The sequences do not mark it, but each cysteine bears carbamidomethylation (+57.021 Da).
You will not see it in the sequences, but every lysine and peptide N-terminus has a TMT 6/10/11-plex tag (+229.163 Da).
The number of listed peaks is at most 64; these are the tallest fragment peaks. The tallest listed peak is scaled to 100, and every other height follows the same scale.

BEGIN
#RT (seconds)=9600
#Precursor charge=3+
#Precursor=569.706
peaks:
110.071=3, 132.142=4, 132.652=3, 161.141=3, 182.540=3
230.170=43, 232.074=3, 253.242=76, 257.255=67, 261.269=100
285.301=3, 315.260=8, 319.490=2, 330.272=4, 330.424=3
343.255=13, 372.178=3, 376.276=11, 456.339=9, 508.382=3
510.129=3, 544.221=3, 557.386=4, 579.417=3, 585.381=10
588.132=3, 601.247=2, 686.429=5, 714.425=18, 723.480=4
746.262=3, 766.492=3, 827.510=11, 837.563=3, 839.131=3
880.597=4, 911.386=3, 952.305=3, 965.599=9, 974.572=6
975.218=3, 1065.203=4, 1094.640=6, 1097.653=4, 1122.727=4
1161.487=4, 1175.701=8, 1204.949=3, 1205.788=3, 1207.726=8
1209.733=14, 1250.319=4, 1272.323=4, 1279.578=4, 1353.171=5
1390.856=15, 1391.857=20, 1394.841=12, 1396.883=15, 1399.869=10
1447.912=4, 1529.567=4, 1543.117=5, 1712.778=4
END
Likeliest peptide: LLEEIFKK - very high
Molecular formula: C73[13C]12H142N13[15N]3O19
Calculated monoisotopic mass: 1706.0951 Da
Intensity explained: 23%
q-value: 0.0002
Neutral mass: 1706.096 Da
Residues the ladder does not order: none
Fragment annotation:
tag ion 230.170
a1 315.260
b1 343.255
y1 376.276
b2 456.339
a3 557.386
b3 585.381
a4 686.429
b4 714.425
b5 827.510
y3 880.597
b6 974.572
y5 1122.727

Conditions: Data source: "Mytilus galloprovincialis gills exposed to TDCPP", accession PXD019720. Taxonomy: Mytilus galloprovincialis. Sample details: run type: fraction series; material: gills; mixed conditions: control, solvent control (acetone) and TDCPP 10 µg/L at 7 and 28 days; extract: high pH reversed-phase peptide fraction; fraction: fraction 7. Enzymatic digestion was performed using trypsin. The instrument was LTQ Orbitrap Elite.